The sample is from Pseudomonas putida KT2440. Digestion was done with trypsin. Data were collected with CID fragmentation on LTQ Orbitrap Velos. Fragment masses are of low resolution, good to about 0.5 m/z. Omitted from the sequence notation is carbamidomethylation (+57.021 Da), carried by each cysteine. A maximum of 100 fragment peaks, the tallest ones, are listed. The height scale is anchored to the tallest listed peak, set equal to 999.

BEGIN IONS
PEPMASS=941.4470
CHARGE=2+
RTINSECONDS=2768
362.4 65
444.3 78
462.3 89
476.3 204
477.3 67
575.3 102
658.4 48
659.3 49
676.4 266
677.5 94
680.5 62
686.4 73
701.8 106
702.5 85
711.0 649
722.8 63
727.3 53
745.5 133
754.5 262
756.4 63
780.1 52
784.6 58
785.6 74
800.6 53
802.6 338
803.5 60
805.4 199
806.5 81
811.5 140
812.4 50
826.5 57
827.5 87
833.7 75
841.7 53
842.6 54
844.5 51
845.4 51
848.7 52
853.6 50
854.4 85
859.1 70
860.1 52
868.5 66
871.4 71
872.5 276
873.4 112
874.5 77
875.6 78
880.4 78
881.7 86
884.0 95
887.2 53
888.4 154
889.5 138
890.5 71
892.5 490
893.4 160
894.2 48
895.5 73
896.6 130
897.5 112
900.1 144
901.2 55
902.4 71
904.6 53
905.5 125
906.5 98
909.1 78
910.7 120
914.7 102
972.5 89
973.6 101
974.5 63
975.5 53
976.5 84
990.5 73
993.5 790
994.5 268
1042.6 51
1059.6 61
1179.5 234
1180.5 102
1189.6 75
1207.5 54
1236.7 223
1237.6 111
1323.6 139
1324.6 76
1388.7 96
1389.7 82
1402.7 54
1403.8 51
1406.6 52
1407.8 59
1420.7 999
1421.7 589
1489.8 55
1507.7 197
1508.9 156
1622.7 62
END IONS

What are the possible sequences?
{"FLNSPSGWTSETVNSQK": "secure"}

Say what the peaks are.
444.3 b4-18; 462.3 b4; 476.3 y4; 477.3 y4 iso1; 575.3 y5; 658.4 y6-18; 659.3 y6-17; 676.4 y6; 677.5 y6 iso1; 686.4 b7-17; 711.0 y13^2+; 754.5 y14^2+; 802.6 y15-18^2+; 805.4 y7; 806.5 y7 iso1; 811.5 y15^2+; 871.4 b8-18; 872.5 b8-17; 873.4 b8-17 iso1; 889.5 b8; 890.5 b8 iso1; 892.5 y8; 893.4 y8 iso1; 972.5 b9-18; 973.6 b9-17; 974.5 b9-17 iso1; 976.5 y9-17; 990.5 b9; 993.5 y9; 994.5 y9 iso1; 1059.6 b10-18; 1179.5 y10; 1180.5 y10 iso1; 1189.6 b11-17; 1236.7 y11; 1237.6 y11 iso1; 1323.6 y12; 1324.6 y12 iso1; 1388.7 b13-18; 1402.7 y13-18; 1406.6 b13; 1420.7 y13; 1421.7 y13 iso1; 1507.7 y14; 1508.9 y14 iso1